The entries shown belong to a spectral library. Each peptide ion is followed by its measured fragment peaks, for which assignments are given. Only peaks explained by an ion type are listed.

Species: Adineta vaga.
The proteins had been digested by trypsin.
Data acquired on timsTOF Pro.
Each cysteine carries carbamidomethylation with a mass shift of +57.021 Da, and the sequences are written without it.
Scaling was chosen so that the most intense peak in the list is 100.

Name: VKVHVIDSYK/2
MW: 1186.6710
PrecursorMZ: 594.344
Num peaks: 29
228.169 32 b2
237.134 17 int VH
309.232 14 b3-H2O
327.234 15 b3
328.188 12 int VID
365.231 17 int KVH
397.208 42 y3
431.229 31 y7(2+)
447.276 10 b4-NH3
449.288 14 int VHVI
464.300 41 b4
465.248 29 int HVID
480.760 56 y8(2+)
512.237 28 y4
512.294 14 b9-H2O(2+)
535.373 20 a5
544.808 47 y9(2+)
563.369 29 b5
625.319 45 y5
676.447 23 b6
724.390 100 y6
791.483 12 b7
860.484 14 b8-H2O
861.447 96 y7
878.505 16 b8
960.518 47 y8
1023.554 11 b9-H2O
1024.556 13 b9-NH3
1041.559 12 b9
Estimated confidence: 0.99

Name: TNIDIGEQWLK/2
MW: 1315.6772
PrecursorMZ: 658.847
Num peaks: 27
216.098 9 b2
229.119 4 int ID
260.198 3 y2
312.156 3 b3-NH3
315.131 6 int GEQ
329.182 7 b3
343.159 3 int NID
415.185 3 int DIGE
426.201 3 b4-H2O
427.184 18 b4-NH3
444.207 25 b4
446.277 16 y3
501.206 6 int GEQW
556.326 4 y4-H2O
557.298 11 b5
574.336 20 y4
649.842 4 precursor-H2O(2+)
650.335 6 precursor-NH3(2+)
685.365 4 y5-H2O
703.380 19 y5
725.352 3 b7-H2O
742.388 3 y6-H2O
743.357 3 b7
760.399 100 y6
873.486 60 y7
988.509 77 y8
1101.593 37 y9
Estimated confidence: 0.99

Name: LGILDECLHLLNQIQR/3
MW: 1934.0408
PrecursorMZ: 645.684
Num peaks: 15
526.305 7 y4-H2O
527.293 6 y4-NH3
567.839 6 y9(2+)
658.365 7 y5
712.376 17 y11(2+)
712.881 19 y11(2+) isotope
761.377 9 y12-NH3(2+)
769.890 69 y12(2+)
771.446 32 y6
826.430 100 y13(2+)
882.979 8 y14(2+)
911.485 27 y15(2+)
911.987 48 y15(2+) isotope
1021.590 6 y8
1022.596 6 y8 isotope
Estimated confidence: 0.99

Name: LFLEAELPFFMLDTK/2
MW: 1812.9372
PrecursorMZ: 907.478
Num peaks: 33
233.163 12 a2
261.162 26 b2
314.172 13 int LEA
330.129 7 int EAE
345.180 3 y3-H2O
363.187 9 y3
374.246 17 b3
390.205 11 int FLE
443.216 14 int LEAE
461.241 13 int FLEA
475.293 6 a4
476.272 14 y4
503.288 19 b4
546.332 5 a5
556.297 15 y9(2+)
574.326 15 b5
590.280 16 y5-NH3
607.312 9 y5
636.326 9 int PFFML
675.368 11 a6
703.367 60 b6
751.347 13 int PFFMLD
754.380 12 y6
788.455 8 a7
816.451 28 b7
901.441 5 y7
998.502 100 y8
1111.584 22 y9
1112.590 25 y9 isotope
1240.631 11 y10
1311.661 17 y11
1440.714 4 y12
1553.806 3 y13
Estimated confidence: 0.99

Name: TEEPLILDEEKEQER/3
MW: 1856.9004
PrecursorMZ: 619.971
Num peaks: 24
231.097 7 b2
342.125 7 b3-H2O
360.141 14 b3
387.187 4 int EEK
474.228 8 y7(2+)
500.267 17 y12(3+)
531.738 18 y8(2+)
561.267 16 y4
579.277 4 y9-H2O(2+)
588.283 29 y9(2+)
644.824 30 y10(2+)
689.360 9 y5
701.371 9 y11(2+)
749.892 96 y12(2+)
750.396 100 y12(2+) isotope
805.408 25 y13-H2O(2+)
805.910 30 y13-NH3(2+)
814.414 21 y13(2+)
818.408 13 y6
869.925 5 y14-H2O(2+)
947.446 17 y7
1062.470 26 y8
1175.555 22 y9
1288.657 5 y10
Estimated confidence: 0.99